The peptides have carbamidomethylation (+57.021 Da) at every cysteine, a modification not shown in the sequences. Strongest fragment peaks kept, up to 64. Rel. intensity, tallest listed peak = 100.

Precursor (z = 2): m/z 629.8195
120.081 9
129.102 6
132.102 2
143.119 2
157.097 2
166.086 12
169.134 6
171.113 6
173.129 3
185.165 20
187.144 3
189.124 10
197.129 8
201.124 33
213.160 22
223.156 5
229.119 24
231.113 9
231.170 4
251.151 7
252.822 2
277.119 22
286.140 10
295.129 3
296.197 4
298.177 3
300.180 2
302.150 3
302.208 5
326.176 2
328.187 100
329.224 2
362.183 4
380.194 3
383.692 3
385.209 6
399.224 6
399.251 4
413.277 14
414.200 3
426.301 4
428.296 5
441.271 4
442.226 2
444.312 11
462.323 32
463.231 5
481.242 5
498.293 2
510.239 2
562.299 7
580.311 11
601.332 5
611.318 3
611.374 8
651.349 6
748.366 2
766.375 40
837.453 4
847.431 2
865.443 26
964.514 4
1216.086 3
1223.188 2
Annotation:
* 166.086 = y1
* 295.129 = y2
* 251.151 = b2
* 380.194 = b3
* 481.242 = b4
* 580.311 = b5
* 651.349 = b6
* 326.176 = b6²⁺
* 766.375 = b7
* 383.692 = b7²⁺
* 865.443 = b8
* 964.514 = b9
* 277.119 = y2-H2O
* 362.183 = b3-H2O
* 463.231 = b4-H2O
* 562.299 = b5-H2O
* 748.366 = b7-H2O
* 847.431 = b8-H2O
* 223.156 = a2
* 837.453 = a8
* 286.140 = VAD internal
* 328.187 = VVE internal
* 385.209 = VADV internal
* 120.081 = imm. F
Top hit: HLETVADVVEF
ID confidence: near certain
Mods: none; Precursor error: +0.3 ppm; Intensity explained: 51%; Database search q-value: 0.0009; Protein match: Large ribosomal subunit protein mL50 (mrpl-50, Q22623); Order not fixed by the main ion series: H1-L2

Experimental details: Sample species: Caenorhabditis elegans. Sample details: strain: syp-4::ha(ie29); gfp::cosa-1(meIs8); genotype: HA-tagged SYP-4, GFP-tagged COSA-1; material: meiotic nuclei from germline; time: young adult (48 hours after L1); medium: peptone-enriched nematode growth medium with E. coli OP50; treatment: bait: anti-HA antibody (SYP-4::HA); extract: anti-HA immunoprecipitation, in-gel digestion. Digested with chymotrypsin.